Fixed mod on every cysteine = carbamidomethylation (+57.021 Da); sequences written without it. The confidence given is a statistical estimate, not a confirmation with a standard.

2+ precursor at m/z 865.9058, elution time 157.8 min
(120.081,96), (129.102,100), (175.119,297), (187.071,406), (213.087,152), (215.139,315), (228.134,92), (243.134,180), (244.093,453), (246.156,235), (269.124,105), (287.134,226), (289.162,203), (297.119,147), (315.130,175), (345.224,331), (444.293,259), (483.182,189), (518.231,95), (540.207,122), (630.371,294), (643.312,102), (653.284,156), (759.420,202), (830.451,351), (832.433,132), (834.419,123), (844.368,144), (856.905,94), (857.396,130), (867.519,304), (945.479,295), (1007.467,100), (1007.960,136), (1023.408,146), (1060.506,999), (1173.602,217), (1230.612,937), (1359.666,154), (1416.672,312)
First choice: GEGAGEGIDDAEWVVAR
Reliability: very strong, 99%
Competing matches: none in contention
Theoretical neutral mass: 1729.7907 Da; Source protein: EH domain-containing protein 3 (EHD3, Q9NZN3); Position in protein: 427-443; Measured neutral mass: 1729.797 Da; Residues whose order the peaks leave open: G1-E2, G7-I8
What each peak is: 175.119 -> y1+; 187.071 -> b2+; 244.093 -> b3+; 246.156 -> y2+; 287.134 -> a4+; 297.119 -> b4-H2O+; 315.130 -> b4+; 345.224 -> y3+; 444.293 -> y4+; 483.182 -> b6-H2O+; 540.207 -> b7-H2O+; 630.371 -> y5+; 653.284 -> b8-H2O+; 759.420 -> y6+; 830.451 -> y7+; 856.905 -> precursor-H2O++; 857.396 -> precursor-NH3++; 945.479 -> y8+; 1060.506 -> y9+; 1230.612 -> y11+; 1359.666 -> y12+; 1416.672 -> y13+

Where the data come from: This sample is of Homo sapiens origin. Fragmentation | HCD.